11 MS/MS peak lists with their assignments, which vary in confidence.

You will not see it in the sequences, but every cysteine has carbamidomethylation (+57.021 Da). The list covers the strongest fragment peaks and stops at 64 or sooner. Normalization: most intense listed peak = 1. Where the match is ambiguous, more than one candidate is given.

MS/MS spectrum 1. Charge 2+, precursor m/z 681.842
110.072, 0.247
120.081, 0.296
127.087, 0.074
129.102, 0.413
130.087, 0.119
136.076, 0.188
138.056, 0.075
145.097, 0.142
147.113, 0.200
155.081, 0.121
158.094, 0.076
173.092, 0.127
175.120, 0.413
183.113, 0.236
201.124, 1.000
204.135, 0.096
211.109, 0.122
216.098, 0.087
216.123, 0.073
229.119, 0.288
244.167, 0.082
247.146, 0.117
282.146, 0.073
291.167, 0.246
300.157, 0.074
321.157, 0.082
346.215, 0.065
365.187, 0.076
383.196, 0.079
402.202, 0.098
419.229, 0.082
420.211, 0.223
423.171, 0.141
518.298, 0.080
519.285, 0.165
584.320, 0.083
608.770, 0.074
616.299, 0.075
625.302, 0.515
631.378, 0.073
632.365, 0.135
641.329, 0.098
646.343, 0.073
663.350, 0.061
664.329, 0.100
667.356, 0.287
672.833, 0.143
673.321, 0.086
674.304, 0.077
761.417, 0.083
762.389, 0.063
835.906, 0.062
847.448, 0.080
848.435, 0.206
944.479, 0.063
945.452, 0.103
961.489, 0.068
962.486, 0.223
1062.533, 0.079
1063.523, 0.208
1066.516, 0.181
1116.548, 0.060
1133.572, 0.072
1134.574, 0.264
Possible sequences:
#1 EVATNSELVQ[Deamidated]SGK [95%]
Modified residues: deamidation on Q10; Molecular formula: C56H95N15O24; Calculated monoisotopic mass: 1361.6674 Da
Ions assigned: y1 +K = 147.113, y2 +G = 204.135, y3 +S = 291.167, y4 +Q[Deamidated] = 420.211, y5 +V = 519.285, y6 +L = 632.365, y7 +E = 761.417, y8 +S = 848.435, y9 +N = 962.486, y10 +T = 1063.523, y11 +A = 1134.574, b2 +EV = 229.119, b3 +A = 300.157, y1-H2O = 129.102, y1-NH3 = 130.087, y4-H2O = 402.202, y9-H2O = 944.479, y9-NH3 = 945.452, y11-H2O = 1116.548, b2-H2O = 211.109, b3-H2O = 282.146, b4-H2O = 383.196, a2 = 201.124, prec-H2O++ = 672.833, prec-NH3++ = 673.321, int. AT-CO = 145.097, int. AT-H2O = 155.081, int. AT = 173.092, int. TN = 216.098

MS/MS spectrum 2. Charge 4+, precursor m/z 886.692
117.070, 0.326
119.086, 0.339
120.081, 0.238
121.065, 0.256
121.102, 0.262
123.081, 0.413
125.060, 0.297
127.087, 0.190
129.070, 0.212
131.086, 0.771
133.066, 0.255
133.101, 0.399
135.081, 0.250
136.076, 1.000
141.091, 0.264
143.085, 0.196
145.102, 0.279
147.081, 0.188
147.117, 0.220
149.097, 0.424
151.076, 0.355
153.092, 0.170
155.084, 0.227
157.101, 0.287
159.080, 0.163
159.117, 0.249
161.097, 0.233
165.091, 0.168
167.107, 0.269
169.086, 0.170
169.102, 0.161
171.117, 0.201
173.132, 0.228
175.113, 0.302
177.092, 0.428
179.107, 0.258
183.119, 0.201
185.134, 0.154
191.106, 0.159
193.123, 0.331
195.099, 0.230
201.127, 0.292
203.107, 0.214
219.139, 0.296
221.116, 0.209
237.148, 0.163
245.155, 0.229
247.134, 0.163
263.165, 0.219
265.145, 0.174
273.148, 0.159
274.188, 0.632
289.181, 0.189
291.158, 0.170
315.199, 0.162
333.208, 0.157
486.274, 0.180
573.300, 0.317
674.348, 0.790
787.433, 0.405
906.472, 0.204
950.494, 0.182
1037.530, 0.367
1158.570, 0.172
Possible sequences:
#1 GPP[Oxidation]GVSGALATYAAENSDSFRSELISYLTSPDVR [30%]
Ions assigned: y2 +VR = 274.188, y4 +PD = 486.274, y5 +S = 573.300, y6 +T = 674.348, y7 +L = 787.433, y8 +Y = 950.494, y9 +S = 1037.530, b2 +GP = 155.084, b13 = 1158.570, b11-H2O = 906.472, a2 = 127.087, imm(F) = 120.081, imm(Y) = 136.076

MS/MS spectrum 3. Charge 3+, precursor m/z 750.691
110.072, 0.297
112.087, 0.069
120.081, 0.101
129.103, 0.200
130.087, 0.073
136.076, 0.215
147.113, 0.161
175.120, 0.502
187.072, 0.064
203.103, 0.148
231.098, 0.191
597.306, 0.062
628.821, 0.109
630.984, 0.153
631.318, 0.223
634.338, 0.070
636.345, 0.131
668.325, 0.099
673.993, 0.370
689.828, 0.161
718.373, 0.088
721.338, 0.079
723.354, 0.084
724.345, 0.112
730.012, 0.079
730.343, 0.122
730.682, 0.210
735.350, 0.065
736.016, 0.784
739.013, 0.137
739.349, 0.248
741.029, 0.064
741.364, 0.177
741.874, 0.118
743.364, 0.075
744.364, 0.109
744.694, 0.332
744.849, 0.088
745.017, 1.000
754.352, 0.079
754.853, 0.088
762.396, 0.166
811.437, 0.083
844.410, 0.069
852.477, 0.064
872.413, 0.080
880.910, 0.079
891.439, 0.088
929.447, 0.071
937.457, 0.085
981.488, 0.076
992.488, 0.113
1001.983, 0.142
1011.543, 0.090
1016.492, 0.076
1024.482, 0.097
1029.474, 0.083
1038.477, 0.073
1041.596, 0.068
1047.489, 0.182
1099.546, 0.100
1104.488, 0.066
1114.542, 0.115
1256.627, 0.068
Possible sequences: no confident match

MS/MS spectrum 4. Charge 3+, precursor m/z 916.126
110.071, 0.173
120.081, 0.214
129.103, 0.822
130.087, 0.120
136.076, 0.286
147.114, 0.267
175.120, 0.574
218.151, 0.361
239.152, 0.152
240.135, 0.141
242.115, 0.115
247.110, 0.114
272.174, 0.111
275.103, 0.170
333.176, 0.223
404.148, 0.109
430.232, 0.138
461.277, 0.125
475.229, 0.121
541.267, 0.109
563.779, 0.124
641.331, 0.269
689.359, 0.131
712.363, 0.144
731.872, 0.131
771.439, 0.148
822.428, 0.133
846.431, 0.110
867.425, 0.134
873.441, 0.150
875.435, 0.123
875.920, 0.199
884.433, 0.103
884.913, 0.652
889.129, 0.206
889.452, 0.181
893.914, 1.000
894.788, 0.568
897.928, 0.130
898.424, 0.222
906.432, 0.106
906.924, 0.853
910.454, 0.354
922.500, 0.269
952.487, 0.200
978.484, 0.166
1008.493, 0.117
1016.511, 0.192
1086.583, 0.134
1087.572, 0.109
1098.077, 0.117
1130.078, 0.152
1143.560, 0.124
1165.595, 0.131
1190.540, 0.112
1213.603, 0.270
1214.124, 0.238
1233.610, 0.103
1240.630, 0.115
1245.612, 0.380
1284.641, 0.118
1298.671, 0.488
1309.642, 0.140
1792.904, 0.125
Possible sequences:
#1 QQMLEWEMAVREKEVEAIQAQ[Deamidated]AK [20%]
#2 QQMLEWEMAVREKEVEAIQ[Deamidated]AQAK [10%]
#3 QQ[Deamidated]MLEWEMAVREKEVEAIQAQAK [5%]
The doubt is over which residue is modified.
Ions assigned for the leading candidate: y1 +K = 147.114, y2 +A = 218.151, y8++ = 430.232, y10 +EV = 1087.572, y21++ = 1245.612, y22++ +Q = 1309.642, y22+++ = 873.441, y1-H2O = 129.103, y1-NH3 = 130.087, prec-NH3+++ = 910.454

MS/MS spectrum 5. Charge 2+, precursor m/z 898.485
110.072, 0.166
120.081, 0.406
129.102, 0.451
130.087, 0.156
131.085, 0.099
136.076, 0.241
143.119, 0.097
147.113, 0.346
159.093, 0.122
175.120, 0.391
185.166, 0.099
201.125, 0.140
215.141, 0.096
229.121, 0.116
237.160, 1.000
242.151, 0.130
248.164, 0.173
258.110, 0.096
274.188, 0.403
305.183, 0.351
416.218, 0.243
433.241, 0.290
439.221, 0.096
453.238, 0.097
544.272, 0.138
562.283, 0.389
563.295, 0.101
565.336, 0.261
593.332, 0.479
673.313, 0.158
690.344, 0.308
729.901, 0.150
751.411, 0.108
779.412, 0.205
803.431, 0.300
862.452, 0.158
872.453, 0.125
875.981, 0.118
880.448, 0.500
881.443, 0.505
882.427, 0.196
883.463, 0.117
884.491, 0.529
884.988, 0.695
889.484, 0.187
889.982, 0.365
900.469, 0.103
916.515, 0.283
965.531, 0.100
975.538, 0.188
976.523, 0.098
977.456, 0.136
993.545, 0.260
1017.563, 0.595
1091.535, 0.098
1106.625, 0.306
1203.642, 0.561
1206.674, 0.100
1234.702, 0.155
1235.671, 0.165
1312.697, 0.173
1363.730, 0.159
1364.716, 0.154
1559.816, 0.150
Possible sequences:
#1 VLETKWTLLQEQGTK plus a sodium ion in place of a proton (+21.982 Da), site not determined [90%]
Ions assigned: y1 +K = 147.113, y2 +T = 248.164, y3 +G = 305.183, y4 +Q = 433.241, y5 +E = 562.283, y6 +Q = 690.344, y7 +L = 803.431, y8 +L = 916.515, y9 +T = 1017.563, y10 +W = 1203.642, b5 = 593.332, b6 +W = 779.412, b7 +T = 880.448, b8 +L = 993.545, b9 +L = 1106.625, b10 +Q = 1234.702, b11 +E = 1363.730, y1-H2O = 129.102, y1-NH3 = 130.087, y4-NH3 = 416.218, y5-H2O = 544.272, y6-NH3 = 673.313, b7-H2O = 862.452, b8-H2O = 975.538, b8-NH3 = 976.523, a2 = 185.166, a5 = 565.336, a6 = 751.411, prec-H2O++ = 889.484, prec-NH3++ = 889.982, int. TL = 215.141, int. LQ = 242.151, int. QE = 258.110, imm(W) = 159.093

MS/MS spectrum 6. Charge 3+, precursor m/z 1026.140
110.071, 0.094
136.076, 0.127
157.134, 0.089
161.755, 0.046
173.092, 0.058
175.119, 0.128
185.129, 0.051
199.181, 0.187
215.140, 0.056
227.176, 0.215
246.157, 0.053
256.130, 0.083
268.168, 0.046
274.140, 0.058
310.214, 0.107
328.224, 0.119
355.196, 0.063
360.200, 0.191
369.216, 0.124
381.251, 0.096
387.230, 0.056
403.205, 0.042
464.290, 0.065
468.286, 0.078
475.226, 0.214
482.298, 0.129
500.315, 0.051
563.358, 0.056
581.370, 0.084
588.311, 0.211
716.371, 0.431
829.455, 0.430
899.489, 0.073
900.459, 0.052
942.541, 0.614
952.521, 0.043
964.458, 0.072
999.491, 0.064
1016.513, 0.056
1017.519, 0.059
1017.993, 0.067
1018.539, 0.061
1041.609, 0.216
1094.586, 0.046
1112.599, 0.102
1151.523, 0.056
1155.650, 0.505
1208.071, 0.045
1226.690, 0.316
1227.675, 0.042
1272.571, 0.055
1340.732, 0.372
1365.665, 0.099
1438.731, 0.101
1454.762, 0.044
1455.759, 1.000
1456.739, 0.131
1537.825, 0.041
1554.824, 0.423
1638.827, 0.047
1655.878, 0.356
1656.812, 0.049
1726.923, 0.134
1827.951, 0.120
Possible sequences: unassigned

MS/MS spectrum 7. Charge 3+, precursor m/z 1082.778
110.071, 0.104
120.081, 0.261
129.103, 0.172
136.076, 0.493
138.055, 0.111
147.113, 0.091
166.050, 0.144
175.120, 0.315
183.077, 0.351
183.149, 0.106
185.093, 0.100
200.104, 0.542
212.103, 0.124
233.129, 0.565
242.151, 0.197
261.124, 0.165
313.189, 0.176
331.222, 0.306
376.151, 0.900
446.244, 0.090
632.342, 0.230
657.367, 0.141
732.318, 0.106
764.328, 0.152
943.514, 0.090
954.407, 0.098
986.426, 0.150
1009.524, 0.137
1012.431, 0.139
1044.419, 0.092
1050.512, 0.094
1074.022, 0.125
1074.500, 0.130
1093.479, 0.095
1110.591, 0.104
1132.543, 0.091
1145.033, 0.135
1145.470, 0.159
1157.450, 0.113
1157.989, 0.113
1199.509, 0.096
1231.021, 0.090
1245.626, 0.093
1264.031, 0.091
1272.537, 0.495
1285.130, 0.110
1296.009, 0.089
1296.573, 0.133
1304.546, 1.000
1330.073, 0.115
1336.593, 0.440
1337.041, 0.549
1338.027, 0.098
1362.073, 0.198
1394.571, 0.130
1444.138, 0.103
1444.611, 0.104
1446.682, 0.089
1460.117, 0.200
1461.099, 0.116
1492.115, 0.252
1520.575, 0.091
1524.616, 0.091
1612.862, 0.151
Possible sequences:
#1 AQPYDPNFYDETYDYGGFTMM[Dioxidation]FDDRR [20%]
#2 AQPYDPNFYDETYDYGGFTM[Dioxidation]MFDDRR [20%]
The doubt is over which residue is modified.
Ions assigned for the leading candidate: y1 +R = 175.120, y2 +R = 331.222, y3 +D = 446.244, y12++ = 764.328, y18++ = 1157.450, b2 +AQ = 200.104, b2-NH3 = 183.077, int. PYD = 376.151, imm(F) = 120.081, imm(Y) = 136.076

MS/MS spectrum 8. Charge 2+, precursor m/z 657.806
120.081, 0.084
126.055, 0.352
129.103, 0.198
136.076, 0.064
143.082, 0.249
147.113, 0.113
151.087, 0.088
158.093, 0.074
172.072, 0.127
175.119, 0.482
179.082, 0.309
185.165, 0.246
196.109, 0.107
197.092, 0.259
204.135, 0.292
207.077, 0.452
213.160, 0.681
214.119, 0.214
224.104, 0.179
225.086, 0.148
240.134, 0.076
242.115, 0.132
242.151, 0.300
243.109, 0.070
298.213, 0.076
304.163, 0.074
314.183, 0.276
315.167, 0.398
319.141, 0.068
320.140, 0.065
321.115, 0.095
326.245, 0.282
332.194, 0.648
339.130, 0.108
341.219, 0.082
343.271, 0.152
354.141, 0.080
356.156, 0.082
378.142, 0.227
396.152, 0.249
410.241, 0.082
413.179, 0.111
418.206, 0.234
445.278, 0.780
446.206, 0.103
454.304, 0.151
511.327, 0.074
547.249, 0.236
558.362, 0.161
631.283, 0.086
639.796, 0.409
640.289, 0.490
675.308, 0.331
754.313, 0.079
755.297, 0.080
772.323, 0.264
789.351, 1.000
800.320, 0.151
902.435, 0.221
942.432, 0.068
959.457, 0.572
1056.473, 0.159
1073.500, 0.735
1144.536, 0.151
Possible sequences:
#1 [Acetyl]-QANGLNQENER [75%]
Ions assigned: y1 +R = 175.119, y2 +E = 304.163, y3 +N = 418.206, y4 +E = 547.249, y5 +Q = 675.308, y6 +N = 789.351, y7 +L = 902.435, y8 +G = 959.457, y9 +N = 1073.500, y10 +A = 1144.536, b2 +[Acetyl]-QA = 242.115, b3 +N = 356.156, b4 +G = 413.179, y1-NH3 = 158.093, y6-NH3 = 772.323, y8-NH3 = 942.432, y9-NH3 = 1056.473, b2-H2O = 224.104, b2-NH3 = 225.086, b3-NH3 = 339.130, b4-NH3 = 396.152, a1 = 143.082, a2 = 214.119, int. NG = 172.072, int. NQ = 243.109

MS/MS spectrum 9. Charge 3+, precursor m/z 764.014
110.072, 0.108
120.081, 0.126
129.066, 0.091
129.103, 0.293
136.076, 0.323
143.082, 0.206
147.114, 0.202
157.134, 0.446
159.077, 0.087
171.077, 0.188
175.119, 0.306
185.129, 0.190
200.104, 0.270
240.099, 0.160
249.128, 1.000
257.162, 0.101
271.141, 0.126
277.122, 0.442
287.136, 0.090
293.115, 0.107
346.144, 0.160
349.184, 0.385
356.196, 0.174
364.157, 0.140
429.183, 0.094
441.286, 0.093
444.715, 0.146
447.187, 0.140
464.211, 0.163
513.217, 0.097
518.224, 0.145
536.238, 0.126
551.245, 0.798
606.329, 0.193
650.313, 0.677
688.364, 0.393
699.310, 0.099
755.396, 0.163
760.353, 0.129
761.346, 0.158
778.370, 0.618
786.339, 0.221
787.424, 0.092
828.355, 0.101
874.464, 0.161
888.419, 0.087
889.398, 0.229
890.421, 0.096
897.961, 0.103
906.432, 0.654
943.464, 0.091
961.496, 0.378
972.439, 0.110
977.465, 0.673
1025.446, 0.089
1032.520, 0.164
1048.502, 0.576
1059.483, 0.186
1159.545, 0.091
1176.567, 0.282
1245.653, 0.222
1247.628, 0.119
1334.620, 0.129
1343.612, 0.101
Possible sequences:
#1 M[Dioxidation]LSTAYEQSAQAAQQVSDSSR [85%]
Modified residues: dioxidation on M1; Molecular formula: C91H148N28O39S; Calculated monoisotopic mass: 2289.0179 Da
Ions assigned: y1 +R = 175.119, y3 +SS = 349.184, y4 +D = 464.211, y5 +S = 551.245, y6 +V = 650.313, y7 +Q = 778.370, y8 +Q = 906.432, y9 +A = 977.465, y10 +A = 1048.502, y11 +Q = 1176.567, y13 +SA = 1334.620, b2 +M[Dioxidation]L = 277.122, b3 +S = 364.157, b5 +TA = 536.238, b6 +Y = 699.310, b7 +E = 828.355, y7-H2O = 760.353, y7-NH3 = 761.346, y8-H2O = 888.419, y8-NH3 = 889.398, y8-H2O++ = 444.715, y11-NH3 = 1159.545, b3-H2O = 346.144, b4-H2O = 447.187, b5-H2O = 518.224, a2 = 249.128, int. AA = 143.082, int. SA = 159.077, int. AQ = 200.104, int. AQA = 271.141, int. QSA = 287.136, int. YE = 293.115, int. QQV = 356.196, imm(Y) = 136.076

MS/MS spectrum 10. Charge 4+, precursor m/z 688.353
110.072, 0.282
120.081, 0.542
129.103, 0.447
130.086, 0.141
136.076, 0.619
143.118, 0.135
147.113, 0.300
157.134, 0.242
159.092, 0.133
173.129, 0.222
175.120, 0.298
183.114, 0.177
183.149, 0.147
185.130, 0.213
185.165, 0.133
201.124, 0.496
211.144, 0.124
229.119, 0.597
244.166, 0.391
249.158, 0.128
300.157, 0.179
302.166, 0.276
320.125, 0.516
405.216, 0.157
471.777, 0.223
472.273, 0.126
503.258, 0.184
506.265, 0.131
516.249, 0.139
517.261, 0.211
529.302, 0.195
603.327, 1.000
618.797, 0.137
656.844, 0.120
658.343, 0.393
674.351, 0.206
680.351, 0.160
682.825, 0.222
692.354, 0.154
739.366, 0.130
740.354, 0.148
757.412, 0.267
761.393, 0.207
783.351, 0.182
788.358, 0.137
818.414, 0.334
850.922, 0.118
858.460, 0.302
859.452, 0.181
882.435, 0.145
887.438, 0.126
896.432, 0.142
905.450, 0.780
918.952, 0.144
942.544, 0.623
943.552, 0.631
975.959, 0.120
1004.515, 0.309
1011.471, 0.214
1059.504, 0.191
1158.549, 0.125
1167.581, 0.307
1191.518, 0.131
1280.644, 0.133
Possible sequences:
#1 N[Deamidated]HEEEVKGLQAQIASSGLTVEVDAPK [75%]
#2 NHEEEVKGLQ[Deamidated]AQIASSGLTVEVDAPK [10%]
The doubt is over which residue is modified.
Ions assigned for the leading candidate: y1 +K = 147.113, y2 +P = 244.166, y5 +VDA = 529.302, y6 +E = 658.343, y7 +V = 757.412, y8 +T = 858.460, b11++ = 618.797, b12++ +Q = 682.825, b13++ +I = 739.366, b15++ +AS = 818.414, y1-H2O = 129.103, y1-NH3 = 130.086, imm(H) = 110.072

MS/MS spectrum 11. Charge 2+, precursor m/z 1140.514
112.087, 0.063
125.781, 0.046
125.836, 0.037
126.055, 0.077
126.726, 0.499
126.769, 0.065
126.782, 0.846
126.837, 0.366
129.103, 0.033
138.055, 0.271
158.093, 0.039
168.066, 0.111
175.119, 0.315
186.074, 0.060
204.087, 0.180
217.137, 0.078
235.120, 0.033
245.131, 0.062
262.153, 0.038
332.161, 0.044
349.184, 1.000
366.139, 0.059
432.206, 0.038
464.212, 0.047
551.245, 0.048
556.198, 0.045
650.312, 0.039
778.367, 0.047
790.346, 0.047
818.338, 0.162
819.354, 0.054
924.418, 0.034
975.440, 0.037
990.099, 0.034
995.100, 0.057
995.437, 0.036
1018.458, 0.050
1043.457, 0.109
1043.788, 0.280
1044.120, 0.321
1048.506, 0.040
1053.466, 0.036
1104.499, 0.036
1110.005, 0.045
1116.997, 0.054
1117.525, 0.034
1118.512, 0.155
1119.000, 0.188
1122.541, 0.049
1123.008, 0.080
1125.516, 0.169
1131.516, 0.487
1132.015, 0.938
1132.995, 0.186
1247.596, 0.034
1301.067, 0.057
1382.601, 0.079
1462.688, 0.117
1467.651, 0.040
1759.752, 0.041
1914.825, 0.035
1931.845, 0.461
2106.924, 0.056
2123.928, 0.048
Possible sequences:
#1 MLSTAYEQSAQAAQQVSDSSR + a sodium ion in place of a proton (+21.982 Da) (site open) [90%]
Ions assigned: y1 +R = 175.119, y2 +S = 262.153, y3 +S = 349.184, y4 +D = 464.212, y5 +S = 551.245, y6 +V = 650.312, y7 +Q = 778.367, y10 +AAQ = 1048.506, y12 +AQ = 1247.596, y14 +QS = 1462.688, y17++ +AYE[Cation:Na] = 924.418, y19++ +ST = 1018.458, b2 +ML = 245.131, b3 +S = 332.161, b7 = 818.338, b18 = 1931.845, y1-NH3 = 158.093, y16-NH3 = 1759.752, b18-NH3 = 1914.825, a2 = 217.137, a7 = 790.346, prec-H2O++ = 1131.516, prec-NH3++ = 1132.015, imm(R-NH3) = 112.087

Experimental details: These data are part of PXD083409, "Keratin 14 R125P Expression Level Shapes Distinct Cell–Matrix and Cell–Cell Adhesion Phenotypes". The biological source of the sample is Homo sapiens. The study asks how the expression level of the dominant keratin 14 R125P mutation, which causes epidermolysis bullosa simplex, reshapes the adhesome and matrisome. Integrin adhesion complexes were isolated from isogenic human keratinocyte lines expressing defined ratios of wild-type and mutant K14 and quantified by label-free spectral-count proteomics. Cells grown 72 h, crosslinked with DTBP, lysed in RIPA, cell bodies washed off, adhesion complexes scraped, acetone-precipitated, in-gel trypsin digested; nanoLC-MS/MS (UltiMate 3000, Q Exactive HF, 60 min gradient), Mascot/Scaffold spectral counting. Sample conditions: material: integrin adhesion complexes from keratinocytes; time: 72 h culture; extract: DTBP-crosslinked integrin adhesion complex isolation, in-gel trypsin digestion. The protein sample was treated with trypsin for digestion. Measured on Q Exactive HF.